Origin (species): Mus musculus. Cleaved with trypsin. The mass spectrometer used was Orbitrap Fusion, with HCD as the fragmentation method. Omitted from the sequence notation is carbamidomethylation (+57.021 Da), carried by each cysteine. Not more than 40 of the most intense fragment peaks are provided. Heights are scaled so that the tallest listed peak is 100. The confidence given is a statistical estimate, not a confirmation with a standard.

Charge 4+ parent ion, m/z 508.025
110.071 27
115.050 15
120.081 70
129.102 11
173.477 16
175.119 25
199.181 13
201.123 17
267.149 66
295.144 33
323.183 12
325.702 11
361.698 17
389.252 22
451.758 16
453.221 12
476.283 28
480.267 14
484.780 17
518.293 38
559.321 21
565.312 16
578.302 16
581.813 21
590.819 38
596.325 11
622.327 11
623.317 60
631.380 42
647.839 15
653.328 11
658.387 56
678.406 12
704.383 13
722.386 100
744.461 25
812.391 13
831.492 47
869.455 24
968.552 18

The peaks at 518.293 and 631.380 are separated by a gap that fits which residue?
With a residue mass of 113.084, leucine or isoleucine (L/I) matches the gap of 113.087.

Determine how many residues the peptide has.
Residues: 16.

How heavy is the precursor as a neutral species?
Take the m/z, subtract 1.00728, multiply what remains by 4, and you get 2028.071 Da.

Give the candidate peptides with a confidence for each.
- K[+114.0429]HLEINPDHSIIETLR | 99%

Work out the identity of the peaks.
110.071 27 immonium H
115.050 15 ?
120.081 70 ?
129.102 11 ?
173.477 16 ?
175.119 25 y1
199.181 13 ?
201.123 17 ?
267.149 66 ?
295.144 33 ?
323.183 12 ?
325.702 11 ?
361.698 17 ?
389.252 22 y3
451.758 16 ?
453.221 12 ?
476.283 28 ?
480.267 14 ?
484.780 17 y8 2+
518.293 38 y4
559.321 21 ?
565.312 16 ?
578.302 16 ?
581.813 21 y10-H2O 2+
590.819 38 y10 2+
596.325 11 y15 3+
622.327 11 b4
623.317 60 ?
631.380 42 y5
647.839 15 y11 2+
653.328 11 ?
658.387 56 ?
678.406 12 ?
704.383 13 y12 2+
722.386 100 ?
744.461 25 y6
812.391 13 ?
831.492 47 y7
869.455 24 ?
968.552 18 y8
Probable co-eluting peptide: FFVM[+15.9949]TSLR [z=2] - b2 295.144, y4 476.283, y5 623.317, y6 722.386, y7 869.455